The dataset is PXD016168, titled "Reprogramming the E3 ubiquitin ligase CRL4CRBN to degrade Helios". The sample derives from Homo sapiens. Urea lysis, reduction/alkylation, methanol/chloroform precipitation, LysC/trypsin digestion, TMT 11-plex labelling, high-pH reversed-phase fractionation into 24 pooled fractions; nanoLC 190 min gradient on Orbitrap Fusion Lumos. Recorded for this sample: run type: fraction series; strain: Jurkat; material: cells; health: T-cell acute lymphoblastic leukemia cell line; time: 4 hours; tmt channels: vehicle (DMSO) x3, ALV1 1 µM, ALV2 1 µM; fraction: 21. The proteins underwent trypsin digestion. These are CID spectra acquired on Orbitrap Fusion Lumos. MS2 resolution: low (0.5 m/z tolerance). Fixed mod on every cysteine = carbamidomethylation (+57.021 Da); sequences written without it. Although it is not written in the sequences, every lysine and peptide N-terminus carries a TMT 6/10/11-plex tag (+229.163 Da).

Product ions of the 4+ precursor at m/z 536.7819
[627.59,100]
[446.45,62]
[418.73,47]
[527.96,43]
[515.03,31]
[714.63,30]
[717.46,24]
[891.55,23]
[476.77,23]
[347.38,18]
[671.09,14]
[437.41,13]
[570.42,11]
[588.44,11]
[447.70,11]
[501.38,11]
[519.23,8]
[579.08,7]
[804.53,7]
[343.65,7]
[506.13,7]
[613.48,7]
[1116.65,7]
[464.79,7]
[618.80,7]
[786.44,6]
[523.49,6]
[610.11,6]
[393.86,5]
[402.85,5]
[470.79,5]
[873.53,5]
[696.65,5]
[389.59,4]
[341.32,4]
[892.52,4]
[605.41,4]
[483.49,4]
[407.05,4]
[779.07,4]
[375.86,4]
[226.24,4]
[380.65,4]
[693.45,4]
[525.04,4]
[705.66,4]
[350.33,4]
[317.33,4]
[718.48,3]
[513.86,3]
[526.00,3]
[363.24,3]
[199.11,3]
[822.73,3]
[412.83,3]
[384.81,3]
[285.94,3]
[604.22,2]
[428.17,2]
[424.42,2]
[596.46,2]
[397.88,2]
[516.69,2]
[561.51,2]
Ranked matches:
1. SPSSESSPQHPTPPARPR [99%]
Share of listed intensity explained: 67%; Cleavages seen: 10 of 17; Observed mass: 2143.098 Da
Annotation: 627.59 [y11²⁺ or b10²⁺]; 446.45 [y8²⁺ or b7²⁺]; 418.73 [y11³⁺]; 515.03 [y9²⁺]; 714.63 [y13²⁺]; 717.46 [b5]; 891.55 [b7 or y8]; 476.77 [y13³⁺]; 347.38 [y6²⁺]; 671.09 [y12²⁺]; 437.41 [y8-H2O²⁺ or b7-H2O²⁺]; 588.44 [b4]; 501.38 [b3]; 579.08 [y10²⁺]; 804.53 [b6]; 1116.65 [b9]; 786.44 [b6-H2O]; 779.07 [y14²⁺]; 693.45 [y6]; 317.33 [b1]; 718.48 [b5+i]; 822.73 [y15²⁺]; 596.46 [y5]